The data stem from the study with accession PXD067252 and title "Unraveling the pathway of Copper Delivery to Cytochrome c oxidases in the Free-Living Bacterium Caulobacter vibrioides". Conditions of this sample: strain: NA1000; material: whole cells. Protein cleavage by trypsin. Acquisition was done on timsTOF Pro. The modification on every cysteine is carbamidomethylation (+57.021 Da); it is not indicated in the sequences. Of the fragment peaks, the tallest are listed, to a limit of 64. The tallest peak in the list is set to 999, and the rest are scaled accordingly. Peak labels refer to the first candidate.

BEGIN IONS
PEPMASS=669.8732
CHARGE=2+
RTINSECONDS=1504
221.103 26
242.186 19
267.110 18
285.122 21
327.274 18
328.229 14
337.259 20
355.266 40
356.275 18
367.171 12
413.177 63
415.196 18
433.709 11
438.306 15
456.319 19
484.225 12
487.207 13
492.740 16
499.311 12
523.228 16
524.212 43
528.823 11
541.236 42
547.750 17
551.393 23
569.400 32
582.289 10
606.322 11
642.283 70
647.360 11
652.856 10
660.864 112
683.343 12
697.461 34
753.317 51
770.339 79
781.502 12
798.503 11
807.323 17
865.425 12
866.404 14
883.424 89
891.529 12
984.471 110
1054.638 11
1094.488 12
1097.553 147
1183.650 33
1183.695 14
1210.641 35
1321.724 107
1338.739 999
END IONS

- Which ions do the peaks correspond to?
  285.122 = y2 | 413.177 = y4 | 541.236 = y5 | 642.283 = y6 | 770.339 = y7 | 883.424 = y8 | 984.471 = y9 | 492.740 = y9^2 | 1097.553 = y10 | 1210.641 = y11 | 242.186 = b2 | 355.266 = b3 | 456.319 = b4 | 569.400 = b5 | 697.461 = b6 | 798.503 = b7 | 1054.638 = b10 | 1183.650 = b11 | 267.110 = y2-H2O | 523.228 = y5-H2O | 524.212 = y5-NH3 | 753.317 = y7-NH3 | 865.425 = y8-H2O | 866.404 = y8-NH3 | 433.709 = y8-NH3^2 | 484.225 = y9-NH3^2 | 337.259 = b3-H2O | 438.306 = b4-H2O | 551.393 = b5-H2O | 327.274 = a3 | 660.864 = parent-H2O^2 | 1338.739 = parent | 415.196 = int. QTQG

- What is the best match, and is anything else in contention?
  KLLTLQTQGAEH, 0.99

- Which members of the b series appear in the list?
  b2, b3, b4, b5, b6, b7, b10 and b11.